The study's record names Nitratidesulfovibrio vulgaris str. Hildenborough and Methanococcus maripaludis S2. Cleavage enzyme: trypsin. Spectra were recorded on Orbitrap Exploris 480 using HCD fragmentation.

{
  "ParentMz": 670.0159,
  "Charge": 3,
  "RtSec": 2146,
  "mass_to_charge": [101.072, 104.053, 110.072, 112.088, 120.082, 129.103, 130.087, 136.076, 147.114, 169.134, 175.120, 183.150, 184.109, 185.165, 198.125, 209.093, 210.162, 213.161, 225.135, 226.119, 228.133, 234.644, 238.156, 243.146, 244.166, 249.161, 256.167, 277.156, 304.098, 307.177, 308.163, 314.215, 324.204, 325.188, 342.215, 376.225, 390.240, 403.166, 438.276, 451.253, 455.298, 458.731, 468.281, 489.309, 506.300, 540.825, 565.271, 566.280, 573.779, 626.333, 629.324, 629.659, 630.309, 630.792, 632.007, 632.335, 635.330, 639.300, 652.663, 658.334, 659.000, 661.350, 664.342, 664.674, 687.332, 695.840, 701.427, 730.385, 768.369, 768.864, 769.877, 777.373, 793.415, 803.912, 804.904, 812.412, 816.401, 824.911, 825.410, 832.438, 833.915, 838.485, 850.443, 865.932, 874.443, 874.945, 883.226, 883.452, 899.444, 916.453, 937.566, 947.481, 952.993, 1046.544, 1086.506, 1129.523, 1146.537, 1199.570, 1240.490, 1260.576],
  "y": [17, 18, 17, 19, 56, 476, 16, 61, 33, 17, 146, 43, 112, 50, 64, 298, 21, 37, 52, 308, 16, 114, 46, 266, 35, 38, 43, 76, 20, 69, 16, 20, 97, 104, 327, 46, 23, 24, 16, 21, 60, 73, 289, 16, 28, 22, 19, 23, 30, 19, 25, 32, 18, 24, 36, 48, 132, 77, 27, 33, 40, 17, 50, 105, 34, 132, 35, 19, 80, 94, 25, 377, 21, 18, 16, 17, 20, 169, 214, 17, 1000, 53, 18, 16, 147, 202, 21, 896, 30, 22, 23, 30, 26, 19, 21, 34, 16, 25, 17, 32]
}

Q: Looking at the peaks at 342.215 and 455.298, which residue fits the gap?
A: The two peaks differ by 113.083; this matches leucine or isoleucine (L/I), residue mass 113.084.

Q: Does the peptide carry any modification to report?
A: None.

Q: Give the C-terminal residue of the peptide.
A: R, arginine.

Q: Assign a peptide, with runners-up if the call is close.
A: {"NKVIYLMTEWFDHRR": 0.99}

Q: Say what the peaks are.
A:
175.120 y1
468.281 y3
234.644 y3(2+)
730.385 y5
916.453 y6
458.731 y6(2+)
1146.537 y8
573.779 y8(2+)
639.300 y9(2+)
695.840 y10(2+)
777.373 y11(2+)
833.915 y12(2+)
883.452 y13(2+)
243.146 b2
342.215 b3
455.298 b4
451.253 y3-NH3
566.280 y4-NH3
1129.523 y8-NH3
565.271 y8-NH3(2+)
1260.576 y9-NH3
630.792 y9-NH3(2+)
687.332 y10-NH3(2+)
768.369 y11-H2O(2+)
768.864 y11-NH3(2+)
824.911 y12-H2O(2+)
825.410 y12-NH3(2+)
874.443 y13-H2O(2+)
874.945 y13-NH3(2+)
225.135 b2-H2O
226.119 b2-NH3
324.204 b3-H2O
325.188 b3-NH3
438.276 b4-NH3
664.342 parent-NH3(3+)
185.165 int. VI-CO
213.161 int. VI
249.161 int. IY-CO
277.156 int. IY
376.225 int. VIY
390.240 int. IYL
489.309 int. VIYL
104.053 immonium M
110.072 immonium H
112.088 immonium R-NH3
120.082 immonium F
136.076 immonium Y
664.674 parent-NH3(3+) 13C

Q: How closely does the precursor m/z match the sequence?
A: Calc. m/z 670.0122, error +5.5 ppm.

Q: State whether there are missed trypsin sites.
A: The number of missed sites is 2: after K2 and R14.

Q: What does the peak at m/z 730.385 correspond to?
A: m/z 730.385 is y5: the last 5 residues (FDHRR), charge 1+.

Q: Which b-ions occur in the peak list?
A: b2, b3 and b4.